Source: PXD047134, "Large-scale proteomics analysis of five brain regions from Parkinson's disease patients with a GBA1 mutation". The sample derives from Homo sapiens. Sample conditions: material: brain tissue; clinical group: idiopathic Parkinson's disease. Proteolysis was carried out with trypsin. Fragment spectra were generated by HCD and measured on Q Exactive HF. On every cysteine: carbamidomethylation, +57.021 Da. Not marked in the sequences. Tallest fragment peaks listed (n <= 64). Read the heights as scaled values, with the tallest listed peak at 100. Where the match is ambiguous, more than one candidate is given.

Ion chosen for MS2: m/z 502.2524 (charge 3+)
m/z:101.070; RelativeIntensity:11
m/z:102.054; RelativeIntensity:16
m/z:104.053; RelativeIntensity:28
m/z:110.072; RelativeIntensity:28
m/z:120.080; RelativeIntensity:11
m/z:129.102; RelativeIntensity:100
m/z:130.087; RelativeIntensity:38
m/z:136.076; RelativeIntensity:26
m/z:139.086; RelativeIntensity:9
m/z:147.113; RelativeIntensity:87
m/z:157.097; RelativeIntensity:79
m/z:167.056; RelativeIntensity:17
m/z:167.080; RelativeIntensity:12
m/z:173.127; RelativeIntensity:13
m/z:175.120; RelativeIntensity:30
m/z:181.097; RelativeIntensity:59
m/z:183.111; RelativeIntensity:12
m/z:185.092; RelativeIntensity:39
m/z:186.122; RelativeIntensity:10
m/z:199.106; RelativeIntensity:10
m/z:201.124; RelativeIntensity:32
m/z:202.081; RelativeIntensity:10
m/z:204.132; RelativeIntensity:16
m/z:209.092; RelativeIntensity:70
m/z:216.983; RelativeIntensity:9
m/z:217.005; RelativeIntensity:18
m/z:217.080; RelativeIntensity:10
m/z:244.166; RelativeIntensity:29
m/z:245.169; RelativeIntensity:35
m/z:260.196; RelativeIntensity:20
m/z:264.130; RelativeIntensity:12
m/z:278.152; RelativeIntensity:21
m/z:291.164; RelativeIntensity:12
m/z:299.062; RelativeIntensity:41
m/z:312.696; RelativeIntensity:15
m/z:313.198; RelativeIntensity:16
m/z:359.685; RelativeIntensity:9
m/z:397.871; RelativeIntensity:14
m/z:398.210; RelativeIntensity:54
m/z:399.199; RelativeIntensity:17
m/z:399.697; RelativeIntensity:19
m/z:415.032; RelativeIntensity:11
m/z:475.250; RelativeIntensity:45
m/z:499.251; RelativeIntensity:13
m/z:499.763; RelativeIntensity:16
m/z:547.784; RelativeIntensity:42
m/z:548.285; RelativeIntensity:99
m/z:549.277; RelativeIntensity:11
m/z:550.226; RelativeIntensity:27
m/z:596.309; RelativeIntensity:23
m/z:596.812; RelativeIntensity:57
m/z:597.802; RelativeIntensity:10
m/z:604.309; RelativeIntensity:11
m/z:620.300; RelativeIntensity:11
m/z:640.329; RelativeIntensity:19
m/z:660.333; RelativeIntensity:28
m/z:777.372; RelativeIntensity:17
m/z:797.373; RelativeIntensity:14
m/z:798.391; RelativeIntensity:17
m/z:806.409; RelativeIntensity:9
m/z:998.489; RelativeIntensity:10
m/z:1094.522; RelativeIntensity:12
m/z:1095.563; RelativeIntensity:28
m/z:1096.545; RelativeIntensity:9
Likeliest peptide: EPSPPSIHGQPSSGK, probability 0.99
Modified residues: none | Monoisotopic mass: 1503.7318 Da | Precursor error: +2.4 ppm | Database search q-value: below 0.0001 | Protein match: Neural cell adhesion molecule 2 (NCAM2, O15394) | Protein's organism: Homo sapiens | Order taken from the database: E1-S3, S6-I7, G9-Q10, P11-S12
Ion assignments:
101.070: imm. Q
102.054: a1
110.072: imm. H
129.102: y1-H2O
130.087: y1-NH3
147.113: y1
186.122: y2-H2O
199.106: a2
204.132: y2
209.092: b2-H2O
291.164: y3
399.199: y8²⁺
475.250: y5
499.251: y10²⁺
547.784: y11²⁺
596.309: y12²⁺
660.333: y7